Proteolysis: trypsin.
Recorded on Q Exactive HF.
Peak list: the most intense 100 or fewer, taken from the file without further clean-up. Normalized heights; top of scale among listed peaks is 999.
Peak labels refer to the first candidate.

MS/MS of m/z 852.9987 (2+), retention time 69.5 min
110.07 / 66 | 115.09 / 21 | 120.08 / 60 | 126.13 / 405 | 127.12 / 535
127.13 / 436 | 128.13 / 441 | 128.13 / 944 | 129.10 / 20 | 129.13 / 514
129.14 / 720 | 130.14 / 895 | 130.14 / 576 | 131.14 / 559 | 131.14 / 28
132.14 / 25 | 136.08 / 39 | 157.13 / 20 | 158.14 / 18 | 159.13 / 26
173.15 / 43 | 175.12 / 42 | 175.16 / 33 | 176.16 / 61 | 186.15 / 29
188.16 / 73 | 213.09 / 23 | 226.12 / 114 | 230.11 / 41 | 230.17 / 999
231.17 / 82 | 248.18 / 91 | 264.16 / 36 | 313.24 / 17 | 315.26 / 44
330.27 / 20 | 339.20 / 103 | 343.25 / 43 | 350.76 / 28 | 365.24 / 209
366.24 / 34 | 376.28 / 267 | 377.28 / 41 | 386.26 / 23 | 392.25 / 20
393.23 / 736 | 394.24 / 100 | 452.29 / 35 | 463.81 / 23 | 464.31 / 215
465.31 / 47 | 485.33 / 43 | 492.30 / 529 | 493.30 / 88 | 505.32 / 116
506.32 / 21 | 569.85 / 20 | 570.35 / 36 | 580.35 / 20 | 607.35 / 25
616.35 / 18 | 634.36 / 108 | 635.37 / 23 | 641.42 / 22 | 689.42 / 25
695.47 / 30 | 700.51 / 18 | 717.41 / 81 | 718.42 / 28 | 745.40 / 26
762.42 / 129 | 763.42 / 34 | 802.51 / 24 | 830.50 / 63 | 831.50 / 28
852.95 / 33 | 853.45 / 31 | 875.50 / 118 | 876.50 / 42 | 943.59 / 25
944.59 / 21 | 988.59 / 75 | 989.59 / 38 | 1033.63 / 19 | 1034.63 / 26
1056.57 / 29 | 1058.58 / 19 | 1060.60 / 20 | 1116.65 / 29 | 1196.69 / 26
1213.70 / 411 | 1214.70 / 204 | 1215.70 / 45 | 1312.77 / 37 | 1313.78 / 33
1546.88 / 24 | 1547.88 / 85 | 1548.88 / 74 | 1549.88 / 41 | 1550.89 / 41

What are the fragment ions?
m/z 126.13: tag reporter
m/z 127.12: tag reporter
m/z 127.13: tag reporter
m/z 128.13: tag reporter
m/z 128.13: tag reporter
m/z 129.13: tag reporter
m/z 129.14: tag reporter
m/z 130.14: tag reporter
m/z 130.14: tag reporter
m/z 131.14: tag reporter
m/z 131.14: tag reporter
m/z 132.14: tag reporter 13C
m/z 136.08: imm Y
m/z 226.12: internal PQ
m/z 230.17: tag ion
m/z 231.17: tag ion 13C
m/z 339.20: internal PQL
m/z 365.24: a1+
m/z 366.24: a1+ 13C
m/z 376.28: y1+
m/z 377.28: y1+ 13C
m/z 393.23: b1+
m/z 394.24: b1+ 13C
m/z 452.29: internal PQLL
m/z 464.31: a2+
m/z 465.31: a2+ 13C
m/z 492.30: b2+
m/z 493.30: b2+ 13C
m/z 505.32: y2+
m/z 506.32: y2+ 13C
m/z 580.35: internal PQLLQ
m/z 607.35: y8++
m/z 616.35: y3-H2O+
m/z 634.36: y3+
m/z 635.37: y3+ 13C
m/z 689.42: a4+
m/z 717.41: b4+
m/z 718.42: b4+ 13C
m/z 745.40: y4-NH3+
m/z 762.42: y4+
m/z 763.42: y4+ 13C
m/z 802.51: a5+
m/z 830.50: b5+
m/z 831.50: b5+ 13C
m/z 875.50: y5+
m/z 876.50: y5+ 13C
m/z 943.59: b6+
m/z 944.59: b6+ 13C
m/z 988.59: y6+
m/z 989.59: y6+ 13C
m/z 1116.65: y7+
m/z 1213.70: y8+
m/z 1214.70: y8+ 13C
m/z 1215.70: y8+ 13C2
m/z 1312.77: y9+
m/z 1313.78: y9+ 13C

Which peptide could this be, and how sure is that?
(tmt)-YVPQLLQEEK(tmt)
Est. probability: 99%

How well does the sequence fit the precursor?
Calculation gives m/z 853.0005, hence an error of -2.1 ppm.

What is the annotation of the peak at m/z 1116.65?
The ion observed at m/z 1116.65 is y7+. It represents the last 7 residues (QLLQEEK), charge 1+.

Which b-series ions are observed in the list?
b1, b2, b4, b5 and b6.

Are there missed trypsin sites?
No site was missed.